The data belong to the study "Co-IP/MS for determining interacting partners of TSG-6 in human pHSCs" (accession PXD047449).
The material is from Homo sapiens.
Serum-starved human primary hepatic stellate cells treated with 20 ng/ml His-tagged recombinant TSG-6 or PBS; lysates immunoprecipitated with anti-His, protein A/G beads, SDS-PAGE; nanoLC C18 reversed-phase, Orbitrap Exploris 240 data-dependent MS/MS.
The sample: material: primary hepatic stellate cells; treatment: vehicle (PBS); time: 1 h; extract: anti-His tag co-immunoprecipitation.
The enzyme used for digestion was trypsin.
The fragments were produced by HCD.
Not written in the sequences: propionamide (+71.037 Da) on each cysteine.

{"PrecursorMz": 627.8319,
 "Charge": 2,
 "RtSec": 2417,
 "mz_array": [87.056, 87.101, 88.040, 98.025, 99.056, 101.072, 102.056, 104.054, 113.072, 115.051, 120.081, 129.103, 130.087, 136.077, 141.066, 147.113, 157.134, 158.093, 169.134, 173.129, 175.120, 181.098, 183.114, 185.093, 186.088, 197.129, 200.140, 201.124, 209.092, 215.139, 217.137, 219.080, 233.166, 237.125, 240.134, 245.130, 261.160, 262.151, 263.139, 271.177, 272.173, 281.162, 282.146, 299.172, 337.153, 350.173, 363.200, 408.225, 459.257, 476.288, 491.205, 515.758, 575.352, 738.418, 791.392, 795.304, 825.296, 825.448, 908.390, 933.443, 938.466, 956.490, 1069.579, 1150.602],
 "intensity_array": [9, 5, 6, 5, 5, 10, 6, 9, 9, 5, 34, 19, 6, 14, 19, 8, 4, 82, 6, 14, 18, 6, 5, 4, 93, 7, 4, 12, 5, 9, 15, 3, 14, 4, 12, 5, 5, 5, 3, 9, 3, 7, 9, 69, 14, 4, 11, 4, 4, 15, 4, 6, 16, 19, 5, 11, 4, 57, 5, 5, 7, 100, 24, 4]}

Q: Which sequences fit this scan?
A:
1. NAIMSYVLTSR (prob. 99%)

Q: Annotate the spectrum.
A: 956.490 (y(8)); 186.088 (b(2)); 158.093 (a(2)); 299.172 (b(3)); 825.448 (y(7)); 1069.579 (y(9)); 738.418 (y(6)); 175.120 (y(1)); 575.352 (y(5)); 476.288 (y(4)); 136.077 (imm Y); 363.200 (y(3)); 104.054 (imm M); 87.056 (a(1)); 271.177 (a(3)); 282.146 (b(3)-NH3); 215.139 (int. LT); 197.129 (int. LT-H2O); 281.162 (b(3)-H2O); 262.151 (y(2)); 459.257 (y(4)-NH3); 350.173 (int. SYV); 219.080 (int. MS); 263.139 (int. YV)

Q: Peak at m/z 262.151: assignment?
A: What appears at m/z 262.151 is y(2), namely the last 2 residues (SR), charge 1+.

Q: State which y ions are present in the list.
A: y1, y2, y3, y4, y5, y6, y7, y8 and y9.

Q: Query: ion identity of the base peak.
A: The m/z 956.490 peak is y(8), meaning the last 8 residues (MSYVLTSR), charge 1+.

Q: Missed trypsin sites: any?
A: No missed cleavages.